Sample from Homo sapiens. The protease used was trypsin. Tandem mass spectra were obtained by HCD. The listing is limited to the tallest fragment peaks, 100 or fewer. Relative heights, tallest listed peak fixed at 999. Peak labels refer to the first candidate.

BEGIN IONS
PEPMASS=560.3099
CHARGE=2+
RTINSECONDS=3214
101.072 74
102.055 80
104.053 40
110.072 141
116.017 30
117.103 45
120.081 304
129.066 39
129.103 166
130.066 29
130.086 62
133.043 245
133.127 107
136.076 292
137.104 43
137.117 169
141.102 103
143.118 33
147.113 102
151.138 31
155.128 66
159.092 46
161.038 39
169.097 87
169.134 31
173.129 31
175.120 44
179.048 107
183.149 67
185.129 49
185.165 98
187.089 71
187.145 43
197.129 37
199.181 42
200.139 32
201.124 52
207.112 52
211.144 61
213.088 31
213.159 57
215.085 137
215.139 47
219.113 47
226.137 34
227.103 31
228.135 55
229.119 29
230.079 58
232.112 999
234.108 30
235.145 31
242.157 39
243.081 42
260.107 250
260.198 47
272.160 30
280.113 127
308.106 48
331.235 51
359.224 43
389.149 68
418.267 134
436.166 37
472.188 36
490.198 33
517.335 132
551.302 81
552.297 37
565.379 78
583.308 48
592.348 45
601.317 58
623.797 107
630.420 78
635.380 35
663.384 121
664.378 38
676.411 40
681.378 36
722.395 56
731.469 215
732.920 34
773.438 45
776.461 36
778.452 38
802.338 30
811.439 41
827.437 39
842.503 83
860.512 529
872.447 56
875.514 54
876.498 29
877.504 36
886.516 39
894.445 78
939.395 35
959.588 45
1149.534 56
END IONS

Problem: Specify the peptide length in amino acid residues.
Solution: It contains 10 residues.

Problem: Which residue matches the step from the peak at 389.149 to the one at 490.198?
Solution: The observed gap, 101.049, agrees with the residue mass of threonine (T), 101.048.

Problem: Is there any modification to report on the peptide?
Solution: Yes, carbamidomethylation on C1.

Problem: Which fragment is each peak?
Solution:
147.113 y1 +K
260.198 y2 +I
331.235 y3 +A
418.267 y4 +S
517.335 y5 +V
630.420 y6 +I
731.469 y7 +T
860.512 y8 +E
959.588 y9 +V
260.107 b2 +C(+57.02)V
389.149 b3 +E
490.198 b4 +T
129.103 y1-H2O
130.086 y1-NH3
842.503 y8-H2O
472.188 b4-H2O
133.043 a1
232.112 a2
551.302 parent-H2O++
272.160 internal-SAI
102.055 imm E

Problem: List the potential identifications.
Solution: C(+57.02)VETIVSAIK
How sure: 99%
Close rivals: none

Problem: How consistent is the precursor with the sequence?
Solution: Theoretical m/z 560.3075; mass error +4.2 ppm.

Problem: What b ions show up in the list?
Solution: b2, b3 and b4.

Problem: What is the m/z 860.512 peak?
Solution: The annotation at m/z 860.512 is y8, which stands for the last 8 residues (ETIVSAIK), charge 1+.

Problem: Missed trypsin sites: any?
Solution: None.